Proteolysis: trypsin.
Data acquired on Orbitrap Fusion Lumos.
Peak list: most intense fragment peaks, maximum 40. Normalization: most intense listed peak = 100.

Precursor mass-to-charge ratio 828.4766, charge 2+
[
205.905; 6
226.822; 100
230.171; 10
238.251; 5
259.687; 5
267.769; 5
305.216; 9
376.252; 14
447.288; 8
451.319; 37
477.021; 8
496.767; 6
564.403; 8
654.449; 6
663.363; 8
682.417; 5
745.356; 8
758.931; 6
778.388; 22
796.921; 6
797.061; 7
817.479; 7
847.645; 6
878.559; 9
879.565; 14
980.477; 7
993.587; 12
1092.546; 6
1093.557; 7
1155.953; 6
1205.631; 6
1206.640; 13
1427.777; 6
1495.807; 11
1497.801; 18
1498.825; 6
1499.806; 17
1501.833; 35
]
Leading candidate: [TMTpro]-AATDN[Deamidated]GGSLIK[TMTpro] (prob. 0.99)
Modified residues: a TMTpro tag on the N-terminus, deamidation on N5 and a TMTpro tag on K11
Chemical formula: C59[13C]14H124N14[15N]4O24
Monoisotopic mass: 1654.9387 Da
Error: -0.0 ppm
Explained intensity: 31%
Fragment ions:
ion	m/z
y1 +K[TMTpro]	451.319
y2 +I	564.403
y6	878.559
y7 +N[Deamidated]	993.587
b1 +[TMTpro]-A	376.252
b2 +A	447.288
b4 +TD	663.363
b5 +N[Deamidated]	778.388
b9	1092.546
b10 +I	1205.631
whole tag	305.216
b9 iso1	1093.557